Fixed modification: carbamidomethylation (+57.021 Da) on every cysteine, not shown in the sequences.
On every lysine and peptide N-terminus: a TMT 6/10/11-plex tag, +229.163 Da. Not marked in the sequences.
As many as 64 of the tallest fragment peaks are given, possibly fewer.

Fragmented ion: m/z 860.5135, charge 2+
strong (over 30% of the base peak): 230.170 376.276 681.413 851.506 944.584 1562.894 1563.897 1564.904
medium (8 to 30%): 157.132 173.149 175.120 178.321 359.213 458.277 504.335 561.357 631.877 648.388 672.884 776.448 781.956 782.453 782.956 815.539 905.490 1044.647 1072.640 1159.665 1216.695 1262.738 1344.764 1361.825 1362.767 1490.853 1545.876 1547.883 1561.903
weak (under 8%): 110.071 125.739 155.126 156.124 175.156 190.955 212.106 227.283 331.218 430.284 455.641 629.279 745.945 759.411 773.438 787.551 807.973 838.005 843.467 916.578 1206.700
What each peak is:
376.276 → y_1
504.335 → y_2
561.357 → y_3
648.388 → y_4
776.448 → y_5
905.490 → y_6
1262.738 → y_7
631.877 → y_7(2+)
1361.825 → y_8
681.413 → y_8(2+)
359.213 → b_1
458.277 → b_2
815.539 → b_3
944.584 → b_4
1072.640 → b_5
1159.665 → b_6
1216.695 → b_7
1344.764 → b_8
672.884 → b_8(2+)
331.218 → a_1
430.284 → a_2
787.551 → a_3
1044.647 → a_5
851.506 → p-H2O(2+)
230.170 → whole tag
Matches:
#1 EVKEQSGQK 99%
Modified residues: only the fixed ones
Molecular formula: C66[13C]12H133N16[15N]3O23
Theoretical neutral mass: 1719.0135 Da
Mass error: -0.6 ppm
Share of listed intensity explained: 54%
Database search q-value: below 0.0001
From protein: Treacle protein (TCOF1, Q13428)
Position in protein: 29-37
Taxon: Homo sapiens
Residues the ladder does not order: none

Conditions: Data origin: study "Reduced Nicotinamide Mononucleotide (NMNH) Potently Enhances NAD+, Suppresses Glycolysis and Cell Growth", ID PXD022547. Source organism: Homo sapiens. Sample conditions: material: cultured cells. Digestion: trypsin. MS/MS on Orbitrap Fusion Lumos, fragmentation by HCD.